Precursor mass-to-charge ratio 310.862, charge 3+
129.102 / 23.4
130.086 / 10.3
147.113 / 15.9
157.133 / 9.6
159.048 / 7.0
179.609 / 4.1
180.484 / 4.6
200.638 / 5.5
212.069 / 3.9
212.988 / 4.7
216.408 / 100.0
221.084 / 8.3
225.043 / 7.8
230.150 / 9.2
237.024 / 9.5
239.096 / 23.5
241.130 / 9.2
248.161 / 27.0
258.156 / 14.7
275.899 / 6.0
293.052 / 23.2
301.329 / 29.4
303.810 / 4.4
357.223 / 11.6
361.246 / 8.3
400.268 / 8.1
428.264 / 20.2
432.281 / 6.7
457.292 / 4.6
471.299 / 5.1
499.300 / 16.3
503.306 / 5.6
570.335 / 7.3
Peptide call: TRVAAAITK [99%]
PTMs: none
Calculated monoisotopic mass: 929.5658 Da
Bond coverage: 7 of 8
Protein: Tropomodulin-2 (Tmod2, Q9JKK7)
Protein positions: 328-336
Observed mass: 929.564 Da
Stretches of unproven order: T1-R2
Peaks accounted for: 248.161 (y2); 129.102 (y1-H2O); 428.264 (b4); 499.300 (b5); 147.113 (y1); 258.156 (b2); 357.223 (b3); 130.086 (y1-NH3); 241.130 (b2-NH3); 230.150 (y2-H2O); 361.246 (y3); 400.268 (a4); 570.335 (b6); 432.281 (y4)

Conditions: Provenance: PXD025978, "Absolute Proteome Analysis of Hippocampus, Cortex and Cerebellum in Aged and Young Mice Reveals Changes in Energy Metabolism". Sample: Mus musculus. The peptides come from proteins digested with trypsin. Which instrument and fragmentation? Q Exactive HF and HCD.